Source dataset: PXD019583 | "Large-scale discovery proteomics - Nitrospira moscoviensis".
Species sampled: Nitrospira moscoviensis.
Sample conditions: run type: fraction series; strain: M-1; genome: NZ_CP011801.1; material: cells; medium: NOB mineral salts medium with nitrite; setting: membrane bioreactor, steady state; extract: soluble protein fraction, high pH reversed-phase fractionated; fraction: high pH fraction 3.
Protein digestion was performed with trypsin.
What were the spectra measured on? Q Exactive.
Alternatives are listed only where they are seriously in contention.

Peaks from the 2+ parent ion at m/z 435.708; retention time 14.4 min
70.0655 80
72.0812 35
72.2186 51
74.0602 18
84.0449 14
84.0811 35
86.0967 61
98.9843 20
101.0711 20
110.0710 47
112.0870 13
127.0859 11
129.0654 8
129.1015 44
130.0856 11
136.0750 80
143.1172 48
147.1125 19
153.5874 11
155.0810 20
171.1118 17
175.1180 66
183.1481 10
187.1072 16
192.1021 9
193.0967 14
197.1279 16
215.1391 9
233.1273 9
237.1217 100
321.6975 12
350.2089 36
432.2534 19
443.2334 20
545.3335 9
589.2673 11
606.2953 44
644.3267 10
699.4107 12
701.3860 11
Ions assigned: P immonium 70.0655, a1 74.0602, R-17 immonium 112.0870, Y immonium 136.0750, y1 175.1180, a2 237.1217, y4 443.2334, y5-17 589.2673, y5 606.2953
Best match: TYYGPNR
Estimated confidence: probable
Lower-ranked matches: -
Modified residues: none